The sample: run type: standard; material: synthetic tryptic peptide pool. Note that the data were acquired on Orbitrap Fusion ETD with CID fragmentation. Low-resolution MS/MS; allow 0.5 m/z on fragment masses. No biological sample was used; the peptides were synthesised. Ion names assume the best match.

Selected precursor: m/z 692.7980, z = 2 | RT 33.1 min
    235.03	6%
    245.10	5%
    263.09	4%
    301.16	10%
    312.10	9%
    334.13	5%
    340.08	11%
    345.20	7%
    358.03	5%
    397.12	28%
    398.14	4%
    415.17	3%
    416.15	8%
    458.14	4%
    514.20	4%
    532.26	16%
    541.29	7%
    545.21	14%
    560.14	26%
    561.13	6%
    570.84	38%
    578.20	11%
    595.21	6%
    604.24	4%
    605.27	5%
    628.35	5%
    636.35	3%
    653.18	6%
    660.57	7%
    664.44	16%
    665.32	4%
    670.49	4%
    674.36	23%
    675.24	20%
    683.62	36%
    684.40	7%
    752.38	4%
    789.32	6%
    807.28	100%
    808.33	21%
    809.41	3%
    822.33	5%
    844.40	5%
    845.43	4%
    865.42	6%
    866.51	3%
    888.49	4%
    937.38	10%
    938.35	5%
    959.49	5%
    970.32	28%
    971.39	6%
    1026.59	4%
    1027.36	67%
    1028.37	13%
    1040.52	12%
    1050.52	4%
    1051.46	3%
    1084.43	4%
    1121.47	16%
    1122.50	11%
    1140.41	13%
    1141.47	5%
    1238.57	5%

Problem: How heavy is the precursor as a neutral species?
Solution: From (m/z − 1.00728) × 2 we get 1383.581 Da.

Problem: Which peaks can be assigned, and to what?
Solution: y(3)+ +GPK at 301.16; y(4)+ +D at 416.15; y(5)+ +E at 545.21; y(7)+ +DF at 807.28; y(8)+ +Y at 970.32; y(9)+ +G at 1027.36; y(9)++ at 514.20; y(10)+ +I at 1140.41; y(10)++ at 570.84; y(11)++ +D at 628.35; b(2)+ +ED at 245.10; b(3)+ +I at 358.03; b(4)+ +G at 415.17; b(5)+ +Y at 578.20; b(9)+ at 1084.43; y(7)-H2O+ at 789.32; b(3)-H2O+ at 340.08; b(4)-H2O+ at 397.12; b(5)-H2O+ at 560.14; b(7)-H2O+ at 822.33; precursor-H2O++ at 683.62; y(7)+ isotope at 808.33; y(8)+ isotope at 971.39; y(9)+ isotope at 1028.37

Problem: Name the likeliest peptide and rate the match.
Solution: EDIGYDFEDGPK [near certain]

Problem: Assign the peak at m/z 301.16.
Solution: m/z 301.16 is identified as y(3)+, representing the last 3 residues (GPK), charge 1+.

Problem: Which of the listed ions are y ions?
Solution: y3, y4, y5, y7, y8, y9, y10 and y11.